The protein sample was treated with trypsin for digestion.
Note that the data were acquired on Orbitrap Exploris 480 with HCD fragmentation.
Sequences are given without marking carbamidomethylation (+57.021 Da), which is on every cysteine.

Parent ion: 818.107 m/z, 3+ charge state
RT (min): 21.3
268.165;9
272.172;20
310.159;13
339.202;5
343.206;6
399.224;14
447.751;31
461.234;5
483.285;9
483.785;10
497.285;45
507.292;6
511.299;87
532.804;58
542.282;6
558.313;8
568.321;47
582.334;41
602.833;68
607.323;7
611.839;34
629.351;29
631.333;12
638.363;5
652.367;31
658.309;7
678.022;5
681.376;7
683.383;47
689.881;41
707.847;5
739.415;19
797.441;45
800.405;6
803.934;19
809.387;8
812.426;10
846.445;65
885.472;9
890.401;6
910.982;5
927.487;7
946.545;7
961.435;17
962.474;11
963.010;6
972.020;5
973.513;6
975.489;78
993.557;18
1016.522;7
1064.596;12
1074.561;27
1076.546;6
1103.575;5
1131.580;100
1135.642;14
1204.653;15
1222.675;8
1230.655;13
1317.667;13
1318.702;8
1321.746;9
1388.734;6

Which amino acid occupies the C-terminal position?
It is arginine (R).

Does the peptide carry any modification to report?
None to report.

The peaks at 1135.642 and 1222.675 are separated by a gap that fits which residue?
The gap equals 87.033 and corresponds to serine (S), which has a residue mass of 87.032.

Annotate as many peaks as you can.
  272.172 y2
  343.206 y3
  511.299 y5
  582.334 y6
  683.383 y7
  846.445 y8
  975.489 y9
  1074.561 y10
  1131.580 y11
  1230.655 y12
  1317.667 y13
  1388.734 y14
  558.313 b5
  629.351 b6
  797.441 b8
  399.224 b8++
  447.751 b9++
  993.557 b10
  497.285 b10++
  1064.596 b11
  532.804 b11++
  1135.642 b12
  568.321 b12++
  1222.675 b13
  611.839 b13++
  1321.746 b14
  689.881 b15++
  739.415 b16++
  803.934 b17++
  885.472 b18++
  607.323 y12-NH3++
  1204.653 b13-H2O
  602.833 b13-H2O++
  652.367 b14-H2O++
  812.426 precursor-NH3+++
  268.165 APV internal
  339.202 APVA internal
  507.292 PAPVAA internal

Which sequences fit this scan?
IVHHAAPAPVAASVGVEYTAPAAPR [very high, 99%]

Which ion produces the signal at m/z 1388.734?
Identity of m/z 1388.734: y14 - the last 14 residues (ASVGVEYTAPAAPR), charge 1+.

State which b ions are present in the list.
b5, b6, b8, b9, b10, b11, b12, b13, b14, b15, b16, b17 and b18.